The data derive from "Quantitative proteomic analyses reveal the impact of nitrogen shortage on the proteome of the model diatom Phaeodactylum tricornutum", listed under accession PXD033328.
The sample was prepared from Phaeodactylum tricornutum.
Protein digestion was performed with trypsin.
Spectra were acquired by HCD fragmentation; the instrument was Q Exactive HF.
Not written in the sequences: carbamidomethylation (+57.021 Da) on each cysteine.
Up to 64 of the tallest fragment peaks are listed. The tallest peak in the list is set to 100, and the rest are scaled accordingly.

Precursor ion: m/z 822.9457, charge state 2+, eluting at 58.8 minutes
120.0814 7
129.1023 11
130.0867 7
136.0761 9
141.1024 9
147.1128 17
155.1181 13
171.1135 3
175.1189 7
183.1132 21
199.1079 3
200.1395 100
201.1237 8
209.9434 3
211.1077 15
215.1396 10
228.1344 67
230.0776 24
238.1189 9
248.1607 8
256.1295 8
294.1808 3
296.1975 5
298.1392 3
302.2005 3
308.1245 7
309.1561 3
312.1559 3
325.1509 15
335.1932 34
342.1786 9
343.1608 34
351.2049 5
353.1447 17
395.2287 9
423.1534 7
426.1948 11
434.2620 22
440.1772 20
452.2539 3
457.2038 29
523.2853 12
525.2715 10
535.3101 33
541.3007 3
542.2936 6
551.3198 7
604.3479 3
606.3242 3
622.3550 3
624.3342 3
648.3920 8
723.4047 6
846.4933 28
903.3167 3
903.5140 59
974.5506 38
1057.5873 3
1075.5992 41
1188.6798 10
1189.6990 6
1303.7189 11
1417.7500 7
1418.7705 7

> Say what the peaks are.
147.11 = y1; 248.16 = y2; 335.19 = y3; 434.26 = y4; 535.31 = y5; 648.39 = y6; 846.49 = y8; 903.51 = y9; 974.55 = y10; 1075.60 = y11; 1188.68 = y12; 1303.72 = y13; 1417.75 = y14; 228.13 = b2; 342.18 = b3; 457.20 = b4; 129.10 = y1-H2O; 130.09 = y1-NH3; 1057.59 = y11-H2O; 211.11 = b2-NH3; 325.15 = b3-NH3; 440.18 = b4-NH3; 200.14 = a2; 171.11 = internal-PT-CO; 183.11 = internal-TV-H2O; 199.11 = internal-PT; 201.12 = internal-TV; 215.14 = internal-LT; 230.08 = internal-ND; 238.12 = internal-GPT-H2O; 256.13 = internal-GPT; 343.16 = internal-LND

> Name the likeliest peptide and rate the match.
1. NLNDLTAGPTLTVSTK	99%